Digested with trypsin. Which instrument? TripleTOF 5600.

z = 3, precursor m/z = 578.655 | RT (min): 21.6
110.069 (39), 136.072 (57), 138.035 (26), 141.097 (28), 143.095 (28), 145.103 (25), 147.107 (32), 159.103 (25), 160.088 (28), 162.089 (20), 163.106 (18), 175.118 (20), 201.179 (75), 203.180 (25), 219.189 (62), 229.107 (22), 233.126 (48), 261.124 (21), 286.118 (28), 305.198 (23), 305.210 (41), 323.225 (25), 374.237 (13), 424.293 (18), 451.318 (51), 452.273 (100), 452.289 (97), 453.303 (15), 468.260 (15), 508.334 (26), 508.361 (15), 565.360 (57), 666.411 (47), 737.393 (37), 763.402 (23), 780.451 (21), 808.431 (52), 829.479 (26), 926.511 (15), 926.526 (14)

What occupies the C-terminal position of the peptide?
Residue: lysine (K).

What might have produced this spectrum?
[+304.2054]-FPMGAPYTGGK[+304.2054], 0.99

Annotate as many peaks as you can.
whole tag (305.210) | y(1) (451.318) | b(1) (452.273) | y(2) (508.334) | y(3) (565.360) | y(4) (666.411) | b(4) (737.393) | b(5) (808.431) | y(5) (829.479) | y(6) (926.526)

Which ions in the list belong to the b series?
b1, b4 and b5.

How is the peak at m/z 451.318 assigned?
The signal at m/z 451.318 corresponds to y(1), namely the last residue (K), charge 1+.